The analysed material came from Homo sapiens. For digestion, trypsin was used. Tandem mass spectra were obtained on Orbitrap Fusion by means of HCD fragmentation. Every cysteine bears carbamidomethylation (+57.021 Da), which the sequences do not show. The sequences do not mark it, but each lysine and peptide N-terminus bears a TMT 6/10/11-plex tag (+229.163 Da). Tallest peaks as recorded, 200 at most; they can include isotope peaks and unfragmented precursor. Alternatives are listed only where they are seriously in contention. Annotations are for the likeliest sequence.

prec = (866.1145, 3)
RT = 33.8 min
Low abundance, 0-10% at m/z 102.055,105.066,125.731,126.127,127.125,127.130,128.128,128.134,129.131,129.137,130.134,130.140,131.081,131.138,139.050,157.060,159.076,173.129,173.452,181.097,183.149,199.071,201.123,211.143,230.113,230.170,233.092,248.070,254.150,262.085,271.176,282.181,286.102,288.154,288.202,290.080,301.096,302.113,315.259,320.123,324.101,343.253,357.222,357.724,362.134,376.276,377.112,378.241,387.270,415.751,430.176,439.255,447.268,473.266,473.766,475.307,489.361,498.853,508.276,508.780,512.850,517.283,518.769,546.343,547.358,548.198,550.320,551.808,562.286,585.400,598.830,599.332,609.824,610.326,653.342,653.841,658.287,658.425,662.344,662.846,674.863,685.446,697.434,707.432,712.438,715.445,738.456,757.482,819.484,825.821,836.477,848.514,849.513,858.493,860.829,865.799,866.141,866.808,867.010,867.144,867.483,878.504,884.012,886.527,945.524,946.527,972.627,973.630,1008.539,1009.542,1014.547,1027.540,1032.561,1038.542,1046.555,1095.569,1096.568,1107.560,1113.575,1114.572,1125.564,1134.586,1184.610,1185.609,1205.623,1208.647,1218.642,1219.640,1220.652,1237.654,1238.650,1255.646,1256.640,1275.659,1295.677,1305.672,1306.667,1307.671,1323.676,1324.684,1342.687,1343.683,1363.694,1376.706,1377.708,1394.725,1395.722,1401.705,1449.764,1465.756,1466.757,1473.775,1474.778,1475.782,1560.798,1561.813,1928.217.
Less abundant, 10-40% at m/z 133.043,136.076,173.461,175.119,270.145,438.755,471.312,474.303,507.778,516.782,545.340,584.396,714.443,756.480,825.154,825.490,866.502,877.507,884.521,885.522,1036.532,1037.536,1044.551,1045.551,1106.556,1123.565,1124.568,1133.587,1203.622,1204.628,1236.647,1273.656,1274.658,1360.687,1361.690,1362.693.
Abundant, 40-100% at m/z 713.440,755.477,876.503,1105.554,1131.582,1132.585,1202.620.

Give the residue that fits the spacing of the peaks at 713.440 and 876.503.
Subtraction gives 163.063, which matches the residue mass of tyrosine (Y) (163.063).

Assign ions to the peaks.
| m/z | ion |
|---|---|
| 102.055 | immonium E |
| 126.127 | reporter |
| 127.125 | reporter |
| 127.130 | reporter |
| 128.128 | reporter |
| 128.134 | reporter |
| 129.131 | reporter |
| 129.137 | reporter |
| 130.134 | reporter |
| 130.140 | reporter |
| 131.081 | int(SA-28) |
| 131.138 | reporter |
| 133.043 | immonium C(cam) |
| 136.076 | immonium Y |
| 159.076 | int(SA) |
| 173.129 | int(SL-28) |
| 175.119 | y(1) |
| 183.149 | int(PL-28) |
| 201.123 | int(SL) |
| 211.143 | int(PL) |
| 230.113 | int(SAA) |
| 230.170 | intact tag |
| 248.070 | int(CS) |
| 262.085 | int(CE-28) |
| 270.145 | int(SLS-18) |
| 271.176 | y(2)-17 |
| 282.181 | int(PLA) |
| 288.154 | int(SLS) |
| 288.202 | y(2) |
| 290.080 | int(CE) |
| 315.259 | a(1) |
| 324.101 | int(YC) |
| 343.253 | b(1) |
| 377.112 | int(SCE) |
| 378.241 | y(7)(2+) |
| 387.270 | y(3) |
| 471.312 | b(2) |
| 474.303 | y(4) |
| 475.307 | y(4) M+1 |
| 545.340 | y(5) |
| 546.343 | y(5) M+1 |
| 584.396 | b(3) |
| 585.400 | b(3) M+1 |
| 658.425 | y(6) |
| 685.446 | a(4) |
| 713.440 | b(4) |
| 714.443 | b(4) M+1 |
| 715.445 | b(4) M+2 |
| 738.456 | y(7)-17 |
| 755.477 | y(7) |
| 756.480 | y(7) M+1 |
| 757.482 | y(7) M+2 |
| 858.493 | b(5)-18 |
| 876.503 | b(5) |
| 877.507 | b(5) M+1 |
| 878.504 | b(5) M+2 |
| 884.521 | y(8) |
| 885.522 | y(8) M+1 |
| 886.527 | y(8) M+2 |
| 1008.539 | a(6) |
| 1009.542 | a(6) M+1 |
| 1036.532 | b(6) |
| 1037.536 | b(6) M+1 |
| 1038.542 | b(6) M+2 |
| 1044.551 | y(9) |
| 1045.551 | y(9) M+1 |
| 1046.555 | y(9) M+2 |
| 1095.569 | a(7) |
| 1096.568 | a(7) M+1 |
| 1105.554 | b(7)-18 |
| 1106.556 | b(7)-18 M+1 |
| 1107.560 | b(7)-18 M+2 |
| 1113.575 | y(10)-18 |
| 1114.572 | y(10)-18 M+1 |
| 1123.565 | b(7) |
| 1124.568 | b(7) M+1 |
| 1125.564 | b(7) M+2 |
| 1131.582 | y(10) |
| 1132.585 | y(10) M+1 |
| 1133.587 | y(10) M+2 |
| 1134.586 | y(10) M+3 |
| 1184.610 | y(11)-18 |
| 1185.609 | y(11)-18 M+1 |
| 1202.620 | y(11) |
| 1203.622 | y(11) M+1 |
| 1204.628 | y(11) M+2 |
| 1205.623 | y(11) M+3 |
| 1208.647 | a(8) |
| 1218.642 | b(8)-18 |
| 1219.640 | b(8)-18 M+1 |
| 1220.652 | b(8)-18 M+2 |
| 1236.647 | b(8) |
| 1237.654 | b(8) M+1 |
| 1238.650 | b(8) M+2 |
| 1255.646 | y(12)-18 |
| 1256.640 | y(12)-18 M+1 |
| 1273.656 | y(12) |
| 1274.658 | y(12) M+1 |
| 1275.659 | y(12) M+2 |
| 1295.677 | a(9) |
| 1305.672 | b(9)-18 |
| 1306.667 | b(9)-18 M+1 |
| 1307.671 | b(9)-18 M+2 |
| 1323.676 | b(9) |
| 1324.684 | b(9) M+1 |
| 1342.687 | y(13)-18 |
| 1343.683 | y(13)-18 M+1 |
| 1360.687 | y(13) |
| 1361.690 | y(13) M+1 |
| 1362.693 | y(13) M+2 |
| 1363.694 | y(13) M+3 |
| 1376.706 | b(10)-18 |
| 1377.708 | b(10)-18 M+1 |
| 1394.725 | b(10) |
| 1395.722 | b(10) M+1 |
| 1465.756 | b(11) |
| 1466.757 | b(11) M+1 |
| 1473.775 | y(14) |
| 1474.778 | y(14) M+1 |
| 1475.782 | y(14) M+2 |
| 1560.798 | y(15) |
| 1561.813 | y(15) M+1 |

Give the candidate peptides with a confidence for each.
LQLEYCSLSAASCEPLASVLR 99%

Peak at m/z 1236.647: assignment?
mz=1236.647; ion=b(8); description=the first 8 residues (LQLEYCSL), charge 1+

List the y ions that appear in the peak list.
y1, y2, y3, y4, y5, y6, y7, y8, y9, y10, y11, y12, y13, y14 and y15.